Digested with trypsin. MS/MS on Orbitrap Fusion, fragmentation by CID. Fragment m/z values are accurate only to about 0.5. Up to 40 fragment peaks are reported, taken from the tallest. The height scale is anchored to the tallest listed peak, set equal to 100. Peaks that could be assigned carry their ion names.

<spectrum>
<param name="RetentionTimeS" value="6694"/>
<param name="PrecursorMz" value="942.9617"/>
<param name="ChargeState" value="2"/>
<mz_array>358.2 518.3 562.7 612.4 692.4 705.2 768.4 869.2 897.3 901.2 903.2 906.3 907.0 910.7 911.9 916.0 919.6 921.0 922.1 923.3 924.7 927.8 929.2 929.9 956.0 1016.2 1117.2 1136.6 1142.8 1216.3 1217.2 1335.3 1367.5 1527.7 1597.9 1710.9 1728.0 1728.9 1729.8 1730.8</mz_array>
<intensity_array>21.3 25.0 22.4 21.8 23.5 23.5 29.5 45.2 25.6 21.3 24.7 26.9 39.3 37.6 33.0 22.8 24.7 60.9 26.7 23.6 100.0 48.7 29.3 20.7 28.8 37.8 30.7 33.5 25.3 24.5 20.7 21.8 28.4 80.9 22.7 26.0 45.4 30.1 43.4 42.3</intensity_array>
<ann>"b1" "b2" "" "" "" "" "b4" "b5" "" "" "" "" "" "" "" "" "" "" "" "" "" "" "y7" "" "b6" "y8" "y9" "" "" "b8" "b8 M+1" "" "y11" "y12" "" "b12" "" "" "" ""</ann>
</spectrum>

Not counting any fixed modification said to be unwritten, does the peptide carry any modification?
Yes. On the peptide: a TMT 6/10/11-plex tag on the N-terminus and carbamidomethylation on C2.

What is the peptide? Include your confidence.
1. (tmt)-QC(cam)SYTSPYFYALR, 99%

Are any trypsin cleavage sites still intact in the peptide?
The peptide contains none.